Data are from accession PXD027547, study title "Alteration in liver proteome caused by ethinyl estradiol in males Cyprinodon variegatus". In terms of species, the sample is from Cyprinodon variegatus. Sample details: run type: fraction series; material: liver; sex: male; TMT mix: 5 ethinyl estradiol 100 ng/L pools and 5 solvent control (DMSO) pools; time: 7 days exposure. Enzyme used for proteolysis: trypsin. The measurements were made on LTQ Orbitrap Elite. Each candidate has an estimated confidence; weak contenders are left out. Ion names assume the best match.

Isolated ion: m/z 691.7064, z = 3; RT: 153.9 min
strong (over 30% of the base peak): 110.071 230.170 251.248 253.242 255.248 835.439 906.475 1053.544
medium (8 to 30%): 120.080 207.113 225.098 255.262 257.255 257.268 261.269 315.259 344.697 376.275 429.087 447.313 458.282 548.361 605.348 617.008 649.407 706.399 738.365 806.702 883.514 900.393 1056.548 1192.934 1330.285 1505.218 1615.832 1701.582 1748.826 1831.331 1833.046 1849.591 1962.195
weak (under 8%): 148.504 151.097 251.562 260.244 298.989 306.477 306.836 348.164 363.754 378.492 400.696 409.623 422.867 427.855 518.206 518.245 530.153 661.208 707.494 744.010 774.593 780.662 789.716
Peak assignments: 110.071 immonium H, 120.080 immonium F, 225.098 HS internal, 230.170 intact tag, 315.259 a(1), 376.275 y(1), 447.313 y(2), 458.282 b(2), 548.361 y(3), 605.348 b(3), 649.407 y(4), 706.399 b(4), 835.439 b(5), 883.514 y(6), 906.475 b(6), 1053.544 b(7), 1615.832 y(12)
Interpretation: [+229.1629]-IDFTEAFHSFTTAK[+229.1629]
Match probability: 99%
Also possible: nothing close
Mods: a TMT 6/10/11-plex tag on the N-terminus and a TMT 6/10/11-plex tag on K14; Molecular formula: C91[13C]8H147N19[15N]2O27; Precursor error: -0.5 ppm; Share of listed intensity explained: 45%; Backbone bonds with an ion: 11 of 13; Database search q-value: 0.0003; From protein: Scavenger receptor class B, member 2a (A0A3Q2E7Y1); Protein positions: 477-490; Observed mass: 2072.097 Da; Stretches of unproven order: I1-D2, S9-F10